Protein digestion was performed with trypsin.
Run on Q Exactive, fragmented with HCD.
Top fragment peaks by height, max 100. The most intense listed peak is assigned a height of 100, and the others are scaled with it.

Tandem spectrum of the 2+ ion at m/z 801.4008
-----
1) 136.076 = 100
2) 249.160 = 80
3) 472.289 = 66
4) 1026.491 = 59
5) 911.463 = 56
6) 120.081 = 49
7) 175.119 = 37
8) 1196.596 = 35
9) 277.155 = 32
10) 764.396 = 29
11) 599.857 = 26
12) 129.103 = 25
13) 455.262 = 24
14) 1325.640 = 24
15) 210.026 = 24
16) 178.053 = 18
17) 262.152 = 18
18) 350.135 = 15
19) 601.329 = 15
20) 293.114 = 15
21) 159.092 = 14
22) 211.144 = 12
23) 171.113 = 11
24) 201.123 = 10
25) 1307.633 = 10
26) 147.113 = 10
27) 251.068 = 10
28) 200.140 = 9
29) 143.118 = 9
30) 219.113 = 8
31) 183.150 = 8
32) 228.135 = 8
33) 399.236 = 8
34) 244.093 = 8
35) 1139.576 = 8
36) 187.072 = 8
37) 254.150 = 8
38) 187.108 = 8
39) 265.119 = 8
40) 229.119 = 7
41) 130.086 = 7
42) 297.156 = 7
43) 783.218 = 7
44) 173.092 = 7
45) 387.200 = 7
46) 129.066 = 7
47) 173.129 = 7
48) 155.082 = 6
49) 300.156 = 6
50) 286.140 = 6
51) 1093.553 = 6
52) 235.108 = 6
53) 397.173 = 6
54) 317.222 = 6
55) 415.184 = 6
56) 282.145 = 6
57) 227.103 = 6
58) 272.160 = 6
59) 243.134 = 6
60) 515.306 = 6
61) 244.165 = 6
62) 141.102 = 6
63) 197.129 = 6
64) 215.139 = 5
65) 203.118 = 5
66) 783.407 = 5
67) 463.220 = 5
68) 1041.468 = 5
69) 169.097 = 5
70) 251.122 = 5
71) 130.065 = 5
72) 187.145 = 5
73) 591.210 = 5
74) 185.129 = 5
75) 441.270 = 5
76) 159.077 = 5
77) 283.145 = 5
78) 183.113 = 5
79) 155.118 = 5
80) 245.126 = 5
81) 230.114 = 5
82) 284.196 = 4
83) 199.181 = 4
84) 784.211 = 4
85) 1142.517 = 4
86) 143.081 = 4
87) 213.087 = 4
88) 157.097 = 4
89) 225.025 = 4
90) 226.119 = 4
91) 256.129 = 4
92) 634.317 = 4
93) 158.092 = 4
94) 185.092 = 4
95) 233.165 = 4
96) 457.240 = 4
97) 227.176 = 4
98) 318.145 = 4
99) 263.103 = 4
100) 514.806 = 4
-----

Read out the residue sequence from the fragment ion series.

A precursor at m/z 801.4008 with charge 2+ means a neutral mass of 1600.787 Da.

The y series goes from the C-terminus, and its starting value is water plus a proton (19.018):
y1 175.119: +156.101 = R
y2 262.152: +87.033 = S
y4 472.289: +210.137 = a mass that would fit L/I + P
y5 601.329: +129.040 = E
y6 764.396: +163.067 = Y
y7 911.463: +147.067 = F
y8 1026.491: +115.028 = D
y9 1139.576: +113.085 = L/I
y10 1196.596: +57.020 = G
y11 1325.640: +129.044 = E
Remainder from the last y ion to MH+: 276.15 = a mass that would fit L/I + Y

In the b series, reading runs from the N-terminus and begins at a proton (1.007):
b2 277.155: +276.148 = a mass that would fit L/I + Y
b? 463.220: +186.065 = a mass that would fit W, or A + D, or E + G

What the steps support is (276.148 Da)EGLDFYE(210.137 Da)SR; they leave the rest open. I and L are not distinguished.

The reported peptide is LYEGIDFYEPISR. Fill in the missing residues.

- LY: calculated 276.147, observed 276.148
- PI: calculated 210.137, observed 210.137
Peptide mass: 1600.777 Da (calculated).

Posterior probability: 99%
Peak assignments:
ion	m/z
imm F	120.081
imm Y	136.076
int GI-CO	143.118
y1-NH3	158.092
int EG-CO	159.077
int GI	171.113
int IS-CO	173.129
y1	175.119
int IS-H2O	183.113
int PI-CO	183.150
int EG	187.072
int IS	201.123
int PI	211.144
int EP	227.103
int ID	229.119
int DF-CO	235.108
y2-NH3	245.126
a2	249.160
y2	262.152
int DF	263.103
int YE-CO	265.119
b2	277.155
int EGI-H2O	282.145
int GID	286.140
int YE	293.114
int EGI	300.156
int YEG	350.135
int EGID	415.184
y4-NH3	455.262
b4	463.220
y4	472.289
y5	601.329
y6	764.396
y7	911.463
y8	1026.491
y9	1139.576
y10	1196.596
y11-H2O	1307.633
y11	1325.640